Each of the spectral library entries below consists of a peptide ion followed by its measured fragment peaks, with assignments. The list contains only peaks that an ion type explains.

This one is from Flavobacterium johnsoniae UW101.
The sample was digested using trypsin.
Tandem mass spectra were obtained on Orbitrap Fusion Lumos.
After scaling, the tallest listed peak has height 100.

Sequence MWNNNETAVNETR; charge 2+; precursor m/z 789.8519
159.0913,29 Imm-W
175.1187,10 y1
201.0983,2 int. NN-CO
229.0930,10 int. NN
244.0928,4 int. NE
259.1406,3 y2-NH3
276.1664,31 y2
290.1321,87 a2
301.1297,10 int. WN
318.1270,37 b2
343.1361,4 int. NNN
405.2091,12 y3
415.1727,3 int. WNN
432.1701,9 b3
472.1798,4 int. NNNE
501.2412,2 y4-H2O
502.2260,6 y4-NH3
519.2524,53 y4
529.1865,3 b4-NH3
546.2125,3 b4
618.3207,38 y5
643.2295,3 b5-NH3
660.2548,3 b5
689.3580,52 y6
715.8188,2 y12-NH3++
772.2722,4 b6-NH3
772.3964,4 y7-H2O
901.4374,12 y8-H2O
919.4478,51 y8
1015.4771,4 y9-H2O
1016.4683,8 y9-NH3
1033.4905,51 y9
1129.5197,2 y10-H2O
1130.5061,15 y10-NH3
1147.5327,55 y10
1243.5612,4 y11-H2O
1244.5498,42 y11-NH3
1261.5753,100 y11
1430.6378,3 y12-NH3
1447.6583,4 y12
How sure: 99%

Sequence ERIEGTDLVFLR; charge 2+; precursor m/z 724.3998
158.0919,9 y1-NH3
175.1185,58 y1
247.1432,4 int. VF
269.1240,32 b2-NH3
271.1761,12 y2-NH3
286.1506,17 b2
288.2031,8 y2
382.2078,6 b3-NH3
418.2447,19 y3-NH3
435.2716,17 y3
500.2834,7 a4
528.2777,25 b4
534.3362,7 y4
647.4230,85 y5
651.3646,12 y11-NH3++
659.8770,74 y11++
715.3936,77 precursor-H2O++
762.4496,10 y6
783.3561,8 b7-H2O
801.3726,100 b7
863.4992,8 y7
914.4556,45 b8
920.5187,77 y8
985.5301,18 a9
1013.5256,53 b9
1031.5511,13 y9-H2O
1049.5609,48 y9
1132.5970,13 a10
1160.5913,35 b10
1162.6438,58 y10
1245.6772,19 a11
1273.6747,22 b11
How sure: 99%